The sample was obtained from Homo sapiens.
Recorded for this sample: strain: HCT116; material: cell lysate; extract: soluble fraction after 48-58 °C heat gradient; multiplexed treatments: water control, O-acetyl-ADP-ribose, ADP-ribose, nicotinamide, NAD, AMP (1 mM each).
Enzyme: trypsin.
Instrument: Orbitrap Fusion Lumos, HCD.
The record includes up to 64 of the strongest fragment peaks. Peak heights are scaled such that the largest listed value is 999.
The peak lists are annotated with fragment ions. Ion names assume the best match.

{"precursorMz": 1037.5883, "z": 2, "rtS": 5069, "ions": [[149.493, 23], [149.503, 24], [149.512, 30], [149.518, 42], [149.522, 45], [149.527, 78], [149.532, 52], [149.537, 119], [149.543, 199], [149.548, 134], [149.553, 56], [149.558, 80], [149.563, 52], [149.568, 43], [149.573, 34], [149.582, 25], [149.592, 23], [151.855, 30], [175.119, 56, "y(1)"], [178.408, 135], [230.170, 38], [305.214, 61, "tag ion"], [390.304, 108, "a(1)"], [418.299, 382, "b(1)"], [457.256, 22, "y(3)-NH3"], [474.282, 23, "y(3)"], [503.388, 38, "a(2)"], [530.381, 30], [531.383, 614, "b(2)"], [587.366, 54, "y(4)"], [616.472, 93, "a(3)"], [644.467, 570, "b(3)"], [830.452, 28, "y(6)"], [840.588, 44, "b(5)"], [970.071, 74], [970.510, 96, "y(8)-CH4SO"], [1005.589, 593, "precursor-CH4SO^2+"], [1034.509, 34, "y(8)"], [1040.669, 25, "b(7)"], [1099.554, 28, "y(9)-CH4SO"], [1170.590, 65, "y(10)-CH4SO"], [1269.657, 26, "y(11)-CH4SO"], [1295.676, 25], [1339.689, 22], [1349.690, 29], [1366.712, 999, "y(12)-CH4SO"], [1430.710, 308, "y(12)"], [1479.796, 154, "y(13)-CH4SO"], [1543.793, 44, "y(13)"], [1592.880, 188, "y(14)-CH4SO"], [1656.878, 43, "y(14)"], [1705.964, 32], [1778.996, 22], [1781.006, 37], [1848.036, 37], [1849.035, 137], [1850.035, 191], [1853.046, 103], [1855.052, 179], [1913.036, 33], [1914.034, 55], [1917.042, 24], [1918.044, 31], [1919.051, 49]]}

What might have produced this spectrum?
(+304.21)-LLIPVAEGM(+15.99)NEIWLR 0.99

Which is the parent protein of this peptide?
Fermitin family homolog 2 (FERMT2, Q96AC1), residues 443 to 457.

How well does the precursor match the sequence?
The calculated m/z is 1037.5881, so the error is +0.2 ppm.